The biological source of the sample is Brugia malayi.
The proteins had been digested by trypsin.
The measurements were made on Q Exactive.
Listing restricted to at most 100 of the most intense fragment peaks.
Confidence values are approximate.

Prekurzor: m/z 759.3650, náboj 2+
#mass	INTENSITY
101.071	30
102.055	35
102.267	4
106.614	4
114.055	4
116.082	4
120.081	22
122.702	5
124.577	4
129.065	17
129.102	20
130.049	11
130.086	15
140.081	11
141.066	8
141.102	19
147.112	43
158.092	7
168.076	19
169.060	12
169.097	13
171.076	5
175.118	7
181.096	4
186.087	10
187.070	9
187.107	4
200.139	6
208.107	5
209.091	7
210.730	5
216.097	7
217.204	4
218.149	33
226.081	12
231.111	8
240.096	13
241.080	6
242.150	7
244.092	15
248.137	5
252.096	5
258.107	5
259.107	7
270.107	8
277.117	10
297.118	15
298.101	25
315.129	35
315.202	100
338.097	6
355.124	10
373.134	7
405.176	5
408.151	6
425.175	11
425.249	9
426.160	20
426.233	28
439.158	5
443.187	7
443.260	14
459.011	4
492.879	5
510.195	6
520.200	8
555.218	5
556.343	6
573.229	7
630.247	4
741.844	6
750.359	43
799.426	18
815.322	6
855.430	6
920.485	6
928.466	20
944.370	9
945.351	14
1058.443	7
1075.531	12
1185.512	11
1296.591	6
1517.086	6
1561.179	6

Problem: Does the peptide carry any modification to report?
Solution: No modification to report.

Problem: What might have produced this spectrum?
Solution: QGEQFENEIQPAK (very high)

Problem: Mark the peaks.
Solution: 147.112: y1; 218.149: y2; 315.202: y3; 443.260: y4; 556.343: y5; 799.426: y7; 928.466: y8; 1075.531: y9; 186.087: b2; 315.129: b3; 443.187: b4; 129.102: y1-H2O; 130.086: y1-NH3; 200.139: y2-H2O; 425.249: y4-H2O; 426.233: y4-NH3; 168.076: b2-H2O; 169.060: b2-NH3; 297.118: b3-H2O; 298.101: b3-NH3; 425.175: b4-H2O; 426.160: b4-NH3; 573.229: b5-NH3; 815.322: b7-H2O; 944.370: b8-H2O; 945.351: b8-NH3; 1058.443: b9-NH3; 1185.512: b10-H2O; 101.071: a1; 158.092: a2; 750.359: prec-H2O++; 141.102: int. PA-CO; 169.097: int. PA; 187.070: int. GE; 216.097: int. EN-CO; 226.081: int. EN-H2O; 240.096: int. EQ-H2O; 242.150: int. IQ; 244.092: int. EN; 258.107: int. EQ; 259.107: int. FE-H2O; 277.117: int. FE; 355.124: int. ENE-H2O; 373.134: int. ENE; 405.176: int. EQF; 520.200: int. FENE; 102.055: imm. E; 120.081: imm. F

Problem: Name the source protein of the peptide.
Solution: Adenylate kinase isoenzyme 1 (Bm14014, A0A0H5S4P3), residues 113 to 125.